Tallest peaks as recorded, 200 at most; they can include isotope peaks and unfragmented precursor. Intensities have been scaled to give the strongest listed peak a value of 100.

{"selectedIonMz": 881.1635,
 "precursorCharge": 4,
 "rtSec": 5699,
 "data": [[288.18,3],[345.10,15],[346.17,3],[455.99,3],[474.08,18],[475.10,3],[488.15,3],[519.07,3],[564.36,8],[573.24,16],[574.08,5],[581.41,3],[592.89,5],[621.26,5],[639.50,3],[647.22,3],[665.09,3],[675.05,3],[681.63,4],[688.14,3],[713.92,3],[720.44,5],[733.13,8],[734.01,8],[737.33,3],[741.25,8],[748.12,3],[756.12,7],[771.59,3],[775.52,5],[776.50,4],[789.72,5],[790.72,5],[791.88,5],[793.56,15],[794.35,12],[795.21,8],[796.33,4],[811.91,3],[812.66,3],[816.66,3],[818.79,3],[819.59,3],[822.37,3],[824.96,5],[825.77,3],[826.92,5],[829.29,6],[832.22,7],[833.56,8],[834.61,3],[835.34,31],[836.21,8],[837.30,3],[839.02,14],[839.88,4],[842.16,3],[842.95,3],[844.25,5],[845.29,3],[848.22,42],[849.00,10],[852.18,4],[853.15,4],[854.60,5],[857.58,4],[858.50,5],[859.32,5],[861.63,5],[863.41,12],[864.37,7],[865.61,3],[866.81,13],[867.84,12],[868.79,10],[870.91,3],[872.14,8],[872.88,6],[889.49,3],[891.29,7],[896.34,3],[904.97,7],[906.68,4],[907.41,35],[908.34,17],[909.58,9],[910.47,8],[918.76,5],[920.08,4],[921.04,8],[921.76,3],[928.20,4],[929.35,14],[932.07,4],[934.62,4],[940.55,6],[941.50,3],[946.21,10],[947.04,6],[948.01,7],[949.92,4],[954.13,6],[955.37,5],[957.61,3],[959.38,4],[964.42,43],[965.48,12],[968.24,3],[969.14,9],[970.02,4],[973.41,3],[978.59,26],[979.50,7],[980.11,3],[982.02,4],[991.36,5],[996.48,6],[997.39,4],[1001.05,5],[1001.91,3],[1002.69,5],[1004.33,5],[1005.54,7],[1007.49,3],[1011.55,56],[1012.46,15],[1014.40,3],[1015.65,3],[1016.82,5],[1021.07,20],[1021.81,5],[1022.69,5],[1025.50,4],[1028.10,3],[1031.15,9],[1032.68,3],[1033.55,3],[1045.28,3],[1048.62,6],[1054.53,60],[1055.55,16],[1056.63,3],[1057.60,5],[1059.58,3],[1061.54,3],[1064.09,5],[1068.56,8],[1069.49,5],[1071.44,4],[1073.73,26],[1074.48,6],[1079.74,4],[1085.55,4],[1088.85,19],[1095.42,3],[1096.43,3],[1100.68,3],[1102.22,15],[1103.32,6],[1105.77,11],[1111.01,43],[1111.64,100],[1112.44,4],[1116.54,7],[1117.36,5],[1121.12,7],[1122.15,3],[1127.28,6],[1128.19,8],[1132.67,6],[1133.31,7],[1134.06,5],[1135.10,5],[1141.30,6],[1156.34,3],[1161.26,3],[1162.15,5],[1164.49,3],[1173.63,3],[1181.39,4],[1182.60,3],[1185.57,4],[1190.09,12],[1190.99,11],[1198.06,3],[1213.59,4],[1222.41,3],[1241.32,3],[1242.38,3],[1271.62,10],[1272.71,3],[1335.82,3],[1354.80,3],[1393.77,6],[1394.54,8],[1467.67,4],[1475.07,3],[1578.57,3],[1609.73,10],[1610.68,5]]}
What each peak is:
  288.18 y2
  345.10 y3
  474.08 y4
  573.24 y5
  835.34 y7
  964.42 y8
  564.36 y9++
  1021.07 y18++
  519.07 b4
  647.22 b5
  907.41 b7
  1004.33 b8
  1111.64 y20-H2O++
  741.25 b12++ or y20-H2O+++
  475.10 y4 M+1
  574.08 y5 M+1
  836.21 y7 M+1
  908.34 b7 M+1
  965.48 y8 M+1
Best match: IEFEQFLPMM[Oxidation]QAISNNKDQGGYEDFVEGLR, 0.65; else IEFEQFLPM[Oxidation]MQAISNNKDQGGYEDFVEGLR, 0.35
Positional isomers that this scan does not fully resolve.
Neutral mass: 3520.625 Da

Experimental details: Proteins were subjected to digestion with trypsin. Fragmentation mode: CID. Fragment masses are of low resolution, good to about 0.5 m/z.